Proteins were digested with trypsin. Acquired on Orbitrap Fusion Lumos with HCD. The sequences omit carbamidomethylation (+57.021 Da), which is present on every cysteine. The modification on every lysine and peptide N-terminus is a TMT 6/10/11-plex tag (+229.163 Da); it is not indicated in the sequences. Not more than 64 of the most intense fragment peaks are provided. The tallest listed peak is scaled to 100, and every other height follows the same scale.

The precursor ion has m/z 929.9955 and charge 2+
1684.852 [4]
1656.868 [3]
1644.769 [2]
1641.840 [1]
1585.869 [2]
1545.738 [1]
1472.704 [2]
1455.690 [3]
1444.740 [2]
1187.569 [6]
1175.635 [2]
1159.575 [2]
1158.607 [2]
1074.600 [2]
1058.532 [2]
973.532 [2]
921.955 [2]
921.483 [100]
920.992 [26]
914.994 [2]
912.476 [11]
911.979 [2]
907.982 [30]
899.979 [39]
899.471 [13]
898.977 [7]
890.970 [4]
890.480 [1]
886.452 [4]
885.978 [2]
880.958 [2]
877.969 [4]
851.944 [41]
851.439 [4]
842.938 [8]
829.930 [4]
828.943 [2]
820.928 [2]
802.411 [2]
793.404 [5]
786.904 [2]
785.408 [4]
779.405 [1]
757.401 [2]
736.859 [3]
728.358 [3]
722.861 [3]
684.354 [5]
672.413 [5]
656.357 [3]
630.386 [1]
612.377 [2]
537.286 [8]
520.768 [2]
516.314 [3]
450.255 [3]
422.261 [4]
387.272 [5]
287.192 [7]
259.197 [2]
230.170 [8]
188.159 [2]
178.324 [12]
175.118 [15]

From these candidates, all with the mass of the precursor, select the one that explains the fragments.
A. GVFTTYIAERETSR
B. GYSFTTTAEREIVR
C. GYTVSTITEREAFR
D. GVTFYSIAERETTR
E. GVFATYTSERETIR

B fits best. b and y ions matched to peaks: 5 for A, 21 for B, 6 for C, 5 for D and 6 for E.

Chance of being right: 0.99
Marked peaks:
175.118: y1
230.170: tag ion
259.197: a1
287.192: b1
387.272: y3
422.261: a2
450.255: b2
516.314: y4
537.286: b3
656.357: a4
672.413: y5
684.354: b4
728.358: b11-NH3(2+)
736.859: b11(2+)
757.401: a5
785.408: b5
786.904: y13(2+)
793.404: b12(2+)
842.938: b13(2+)
886.452: b6
920.992: prec-H2O(2+)
921.483: prec-NH3(2+)
973.532: y8
1058.532: b8
1074.600: y9
1158.607: y10-NH3
1159.575: a9
1175.635: y10
1187.569: b9
1455.690: b11-NH3
1472.704: b11
1656.868: a13
1684.852: b13